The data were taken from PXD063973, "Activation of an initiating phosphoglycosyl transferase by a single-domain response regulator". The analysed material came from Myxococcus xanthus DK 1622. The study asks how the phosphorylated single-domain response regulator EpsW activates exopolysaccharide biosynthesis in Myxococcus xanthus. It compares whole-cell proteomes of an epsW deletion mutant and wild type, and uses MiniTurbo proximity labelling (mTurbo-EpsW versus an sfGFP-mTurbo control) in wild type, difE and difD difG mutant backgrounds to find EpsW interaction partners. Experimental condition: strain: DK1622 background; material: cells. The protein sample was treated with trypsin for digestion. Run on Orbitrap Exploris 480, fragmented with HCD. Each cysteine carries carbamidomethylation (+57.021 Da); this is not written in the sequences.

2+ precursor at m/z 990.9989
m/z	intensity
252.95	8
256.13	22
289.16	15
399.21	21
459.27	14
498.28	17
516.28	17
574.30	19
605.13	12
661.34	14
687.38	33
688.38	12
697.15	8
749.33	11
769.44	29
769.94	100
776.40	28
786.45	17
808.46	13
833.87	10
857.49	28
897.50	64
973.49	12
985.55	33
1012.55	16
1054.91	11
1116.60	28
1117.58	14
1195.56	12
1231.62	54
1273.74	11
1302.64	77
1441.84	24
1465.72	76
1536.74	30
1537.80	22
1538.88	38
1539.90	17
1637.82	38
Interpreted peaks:
289.16 → y2
459.27 → y4
574.30 → y5
687.38 → y6
786.45 → y7
857.49 → y8
985.55 → y9
1116.60 → y10
1231.62 → y11
1302.64 → y12
1465.72 → y13
1536.74 → y14
1637.82 → y15
516.28 → b5
1195.56 → b11
498.28 → b5-H2O
661.34 → b6-H2O
ID: MLVTAYADMQAVIDAVNR (prob. 0.99)
Molecular formula: C85H141N23O27S2 | Monoisotopic mass: 1979.9809 Da | Backbone bonds with an ion: 13 of 17 | Source protein: histidine kinase (asgA, Q1D8Y4) | Protein positions: 83-100 | Organism: Myxococcus xanthus